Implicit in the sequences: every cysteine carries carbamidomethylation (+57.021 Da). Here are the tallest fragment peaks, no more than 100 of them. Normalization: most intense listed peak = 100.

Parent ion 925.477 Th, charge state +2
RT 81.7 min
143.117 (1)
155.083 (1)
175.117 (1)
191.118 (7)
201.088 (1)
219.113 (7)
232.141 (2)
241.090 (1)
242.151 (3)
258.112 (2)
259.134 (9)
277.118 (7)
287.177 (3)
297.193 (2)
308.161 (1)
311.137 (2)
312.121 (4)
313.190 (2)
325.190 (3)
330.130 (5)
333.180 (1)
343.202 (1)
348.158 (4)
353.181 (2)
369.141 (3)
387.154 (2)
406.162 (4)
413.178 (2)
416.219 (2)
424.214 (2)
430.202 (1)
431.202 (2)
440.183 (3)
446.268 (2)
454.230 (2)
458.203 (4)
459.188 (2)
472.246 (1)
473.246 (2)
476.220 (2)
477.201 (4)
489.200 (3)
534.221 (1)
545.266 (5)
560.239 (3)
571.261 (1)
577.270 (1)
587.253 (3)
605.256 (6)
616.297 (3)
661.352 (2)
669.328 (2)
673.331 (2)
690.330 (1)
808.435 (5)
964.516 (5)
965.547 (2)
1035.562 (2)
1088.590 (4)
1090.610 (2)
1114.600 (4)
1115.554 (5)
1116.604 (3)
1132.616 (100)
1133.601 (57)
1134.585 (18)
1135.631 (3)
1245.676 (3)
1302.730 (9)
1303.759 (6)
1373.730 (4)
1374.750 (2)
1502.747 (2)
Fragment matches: 175.117 [y(1)] | 232.141 [y(2)] | 446.268 [y(4)] | 661.352 [y(6)] | 808.435 [y(7)] | 964.516 [y(9)] | 1035.562 [y(10)] | 1132.616 [y(11)] | 1245.676 [y(12)] | 1302.730 [y(13)] | 1373.730 [y(14)] | 219.113 [b(2)] | 348.158 [b(3)] | 477.201 [b(4)] | 605.256 [b(6)] | 1114.600 [y(11)-H2O] | 459.188 [b(4)-H2O] | 587.253 [b(6)-H2O] | 191.118 [a(2)] | 201.088 [int EA] | 242.151 [int AGI] | 277.118 [int FE] | 312.121 [int EEA-H2O] | 325.190 [int PAGV] | 330.130 [int EEA] | 387.154 [int EEAG] | 406.162 [int FEE]
Top hit: AFEEAGIPAGVFNTITGR - very strong
Calculated mass: 1848.9370 Da
Source protein: NADP-dependent glyceraldehyde-3-phosphate dehydrogenase (gapN, A0A0H2ZNN4)
Organism: Streptococcus pneumoniae

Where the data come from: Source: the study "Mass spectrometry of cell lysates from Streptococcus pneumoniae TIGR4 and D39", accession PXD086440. Organisms in this study: Streptococcus pneumoniae TIGR4 and Streptococcus pneumoniae D39. Enzyme used for proteolysis: trypsin. Measurements were performed with Q Exactive HF as the instrument.